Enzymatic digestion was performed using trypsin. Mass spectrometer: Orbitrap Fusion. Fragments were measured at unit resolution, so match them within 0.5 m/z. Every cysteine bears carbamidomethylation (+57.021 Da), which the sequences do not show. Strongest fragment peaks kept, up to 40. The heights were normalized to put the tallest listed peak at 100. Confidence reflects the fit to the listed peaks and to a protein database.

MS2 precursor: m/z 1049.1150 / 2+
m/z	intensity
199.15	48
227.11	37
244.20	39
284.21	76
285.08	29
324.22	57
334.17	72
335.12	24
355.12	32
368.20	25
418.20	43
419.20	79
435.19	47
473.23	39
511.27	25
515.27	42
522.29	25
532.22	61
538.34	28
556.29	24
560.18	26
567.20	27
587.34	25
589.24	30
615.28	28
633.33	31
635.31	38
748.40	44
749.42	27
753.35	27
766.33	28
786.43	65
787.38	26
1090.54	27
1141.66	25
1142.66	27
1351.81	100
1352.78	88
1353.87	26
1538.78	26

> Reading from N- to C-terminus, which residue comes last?
It is lysine (K).

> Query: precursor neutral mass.
2096.215 Da. Working: subtract the proton mass 1.00728 from the m/z, then multiply by 2.

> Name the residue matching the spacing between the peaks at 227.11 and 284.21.
The observed gap, 57.10, agrees with the residue mass of glycine (G), 57.02.

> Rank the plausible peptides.
LLGYLGEPILLESILTQPK, 99%

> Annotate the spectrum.
244.20: y(2), 473.23: y(4), 786.43: y(7), 515.27: y(9)++, 1141.66: y(10), 1351.81: y(12), 227.11: b(2), 284.21: b(3), 560.18: b(5), 199.15: a(2), 419.20: a(4), 589.24: a(6), 787.38: y(7) iso1, 1352.78: y(12) iso1

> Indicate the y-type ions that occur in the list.
y2, y4, y7, y9, y10 and y12.

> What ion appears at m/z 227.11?
You are looking at b(2) at m/z 227.11, which corresponds to the first 2 residues (LL), charge 1+.

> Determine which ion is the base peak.
m/z 1351.81 is identified as y(12), representing the last 12 residues (PILLESILTQPK), charge 1+.

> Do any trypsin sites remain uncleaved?
The peptide contains none.